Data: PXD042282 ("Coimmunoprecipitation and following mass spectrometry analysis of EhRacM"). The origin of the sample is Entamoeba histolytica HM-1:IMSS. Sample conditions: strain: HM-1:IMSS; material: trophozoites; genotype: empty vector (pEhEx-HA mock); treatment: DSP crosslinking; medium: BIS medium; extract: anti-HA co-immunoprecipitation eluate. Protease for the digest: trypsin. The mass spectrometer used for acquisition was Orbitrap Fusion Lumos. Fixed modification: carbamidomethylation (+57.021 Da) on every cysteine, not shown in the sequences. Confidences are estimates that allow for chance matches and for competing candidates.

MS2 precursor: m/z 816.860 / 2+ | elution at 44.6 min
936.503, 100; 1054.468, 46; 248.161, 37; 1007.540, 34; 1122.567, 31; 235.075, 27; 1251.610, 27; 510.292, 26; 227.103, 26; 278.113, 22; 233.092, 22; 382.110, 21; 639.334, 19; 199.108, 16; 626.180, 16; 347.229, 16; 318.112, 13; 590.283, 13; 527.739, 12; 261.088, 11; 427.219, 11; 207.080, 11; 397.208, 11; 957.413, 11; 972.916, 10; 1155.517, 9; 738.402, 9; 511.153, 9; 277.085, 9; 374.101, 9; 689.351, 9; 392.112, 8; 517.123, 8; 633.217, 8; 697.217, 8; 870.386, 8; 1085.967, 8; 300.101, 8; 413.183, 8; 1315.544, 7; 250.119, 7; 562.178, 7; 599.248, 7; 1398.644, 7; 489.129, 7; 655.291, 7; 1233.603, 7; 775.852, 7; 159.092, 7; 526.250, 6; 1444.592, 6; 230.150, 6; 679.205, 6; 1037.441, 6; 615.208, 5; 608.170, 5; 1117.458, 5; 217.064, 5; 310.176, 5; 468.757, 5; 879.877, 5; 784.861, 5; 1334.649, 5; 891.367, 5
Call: M[Oxidation]SM[Oxidation]EDAPTVEYVTK (confidence 99%)
Molecular formula: C68H109N15O27S2 | Bond coverage: 10 of 13 | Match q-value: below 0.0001 | Observed mass: 1631.705 Da | Order not fixed by the main ion series: M1-S2, P7-T8, T13-K14
Ion assignments: internal PT = 199.108, a2 = 207.080, b2-H2O = 217.064, y2-H2O = 230.150, b2 = 235.075, y2 = 248.161, internal M[Oxidation]E = 277.085, b3-CH4SO = 318.112, y3 = 347.229, internal M[Oxidation]ED-H2O = 374.101, b3 = 382.110, internal M[Oxidation]ED = 392.112, internal PTVE = 427.219, y8 2+ = 468.757, y4 = 510.292, b4 = 511.153, b5-CH4SO = 562.178, internal PTVEY = 590.283, b5-H2O = 608.170, b5 = 626.180, b6-CH4SO = 633.217, y5 = 639.334, b6-H2O = 679.205, internal PTVEYV = 689.351, b6 = 697.217, y6 = 738.402, prec-CH4SO 2+ = 784.861, y8 = 936.503, y9 = 1007.540, y10 = 1122.567, y11-H2O = 1233.603, y11 = 1251.610, y12-CH4SO = 1334.649, y12 = 1398.644
Probably mixed in: YNPEWADKECTPSSQEESYK, 3+, precursor 816.68. Ions: b2 = 278.113, y2 = 310.176, y3 = 397.208, y4 = 526.250, y5 = 655.291, y7 = 870.386, y8 = 957.413, y9 = 1054.468, y10 = 1155.517, y11 = 1315.544, y12 = 1444.592